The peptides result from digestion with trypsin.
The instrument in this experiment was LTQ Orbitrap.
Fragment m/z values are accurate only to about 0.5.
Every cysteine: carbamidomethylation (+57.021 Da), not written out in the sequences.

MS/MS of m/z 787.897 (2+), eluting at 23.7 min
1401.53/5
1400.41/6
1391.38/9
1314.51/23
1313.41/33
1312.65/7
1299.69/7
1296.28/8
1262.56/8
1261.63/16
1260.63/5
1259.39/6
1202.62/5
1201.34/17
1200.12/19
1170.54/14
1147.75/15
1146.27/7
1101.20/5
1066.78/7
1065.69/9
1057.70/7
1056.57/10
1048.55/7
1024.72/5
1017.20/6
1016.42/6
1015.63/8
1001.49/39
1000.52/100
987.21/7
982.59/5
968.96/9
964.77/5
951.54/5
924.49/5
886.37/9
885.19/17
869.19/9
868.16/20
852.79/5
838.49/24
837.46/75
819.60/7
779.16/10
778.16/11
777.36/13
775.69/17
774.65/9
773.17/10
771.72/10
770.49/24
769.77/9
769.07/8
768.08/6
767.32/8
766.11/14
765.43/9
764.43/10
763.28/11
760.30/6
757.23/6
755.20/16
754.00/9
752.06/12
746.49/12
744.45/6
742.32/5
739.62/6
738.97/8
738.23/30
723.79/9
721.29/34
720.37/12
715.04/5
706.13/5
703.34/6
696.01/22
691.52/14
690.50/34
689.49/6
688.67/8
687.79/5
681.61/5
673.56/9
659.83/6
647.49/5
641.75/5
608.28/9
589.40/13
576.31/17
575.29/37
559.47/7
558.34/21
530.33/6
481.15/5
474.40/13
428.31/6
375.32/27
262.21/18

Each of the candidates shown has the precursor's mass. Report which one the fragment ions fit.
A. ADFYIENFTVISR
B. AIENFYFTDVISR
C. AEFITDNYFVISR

B, i.e. AIENFYFTDVISR. The number of matched b and y ions is 11 for A, 19 for B and 9 for C.

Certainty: 99%
Explained peaks: {"262.21": "y2", "375.32": "y3", "428.31": "b4", "474.40": "y4", "558.34": "b5-NH3", "559.47": "b5-NH3 iso1", "575.29": "b5", "576.31": "b5 iso1", "589.40": "y5", "690.50": "y6", "691.52": "y6 iso1", "696.01": "y11²⁺", "720.37": "b6-H2O", "721.29": "b6-NH3", "738.23": "b6", "837.46": "y7", "838.49": "y7 iso1", "982.59": "y8-H2O", "1000.52": "y8", "1001.49": "y8 iso1", "1147.75": "y9", "1261.63": "y10", "1262.56": "y10 iso1", "1313.41": "b11", "1314.51": "b11 iso1"}